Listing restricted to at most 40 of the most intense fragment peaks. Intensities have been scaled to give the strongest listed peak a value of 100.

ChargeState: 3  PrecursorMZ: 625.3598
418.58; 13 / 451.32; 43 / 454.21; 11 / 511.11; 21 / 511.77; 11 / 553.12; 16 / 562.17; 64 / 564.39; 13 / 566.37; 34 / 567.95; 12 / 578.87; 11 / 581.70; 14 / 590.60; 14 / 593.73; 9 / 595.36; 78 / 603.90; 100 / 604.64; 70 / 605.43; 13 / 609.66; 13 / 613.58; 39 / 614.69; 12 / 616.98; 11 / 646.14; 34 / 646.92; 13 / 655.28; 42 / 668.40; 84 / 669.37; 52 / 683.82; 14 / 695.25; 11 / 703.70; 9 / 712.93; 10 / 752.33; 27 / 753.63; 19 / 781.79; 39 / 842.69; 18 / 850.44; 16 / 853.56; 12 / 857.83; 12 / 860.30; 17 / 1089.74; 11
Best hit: (tmtpro)-HLIPAANTGES(fo)K(tmtpro)
Confidence: 0.90
Modifications: a TMTpro tag on the N-terminus, formylation on S11 and a TMTpro tag on K12 | Chemical formula: C70[13C]14H138N18[15N]4O25 | Intensity explained: 42% | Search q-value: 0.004 | Protein match: 14-3-3 protein epsilon (Ywhae, P62259) | Protein positions: 107-118 | Taxon: Mus musculus | Precursor neutral mass: 1873.058 Da
Identified fragments:
ion	m/z
y1	451.32
b6^2	454.21
b8^2	562.17
y2	566.37
b9^2	590.60
y9^2	603.90
b10^2	655.28
b3	668.40
y3	695.25
y4	752.33
y5	853.56

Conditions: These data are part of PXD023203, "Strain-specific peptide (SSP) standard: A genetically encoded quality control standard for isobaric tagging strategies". The sample analysed here came from Mus musculus. Sample details: material: liver; mixed channels: liver from 8 mouse strains (129S1/SvImJ, A/J, C57BL/6J, CAST/EiJ, NOD/ShiLtJ, NZO/HlLtJ, PWK/PhJ, WSB/EiJ). Proteins were cut into peptides with trypsin. Run on Orbitrap Eclipse, fragmented with CID. Fragments were measured at unit resolution, so match them within 0.5 m/z.